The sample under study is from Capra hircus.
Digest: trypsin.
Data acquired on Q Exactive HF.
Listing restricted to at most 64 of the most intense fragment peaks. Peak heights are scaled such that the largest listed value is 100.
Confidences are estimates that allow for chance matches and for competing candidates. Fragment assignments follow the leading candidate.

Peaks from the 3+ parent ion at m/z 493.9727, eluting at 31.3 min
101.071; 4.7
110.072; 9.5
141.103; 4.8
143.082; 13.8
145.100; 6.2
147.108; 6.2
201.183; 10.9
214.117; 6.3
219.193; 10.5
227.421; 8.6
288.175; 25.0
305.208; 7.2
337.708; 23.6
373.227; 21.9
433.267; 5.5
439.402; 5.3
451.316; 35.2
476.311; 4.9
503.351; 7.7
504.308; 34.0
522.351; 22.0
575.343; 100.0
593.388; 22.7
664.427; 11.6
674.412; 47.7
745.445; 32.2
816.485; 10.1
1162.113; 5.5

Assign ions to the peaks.
y1 (451.32), y2 (522.35), y3 (593.39), y4 (664.43), b2 (433.27), b3 (504.31), b4 (575.34), b5 (674.41), b6 (745.45), b7 (816.49), a3 (476.31), int AA (143.08), int AAA (214.12)

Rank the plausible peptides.
1. (+304.21)-GAAAVAAAAAK(+304.21) [0.99]

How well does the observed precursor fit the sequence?
theoretical_mz=493.9750; error=-4.6 ppm.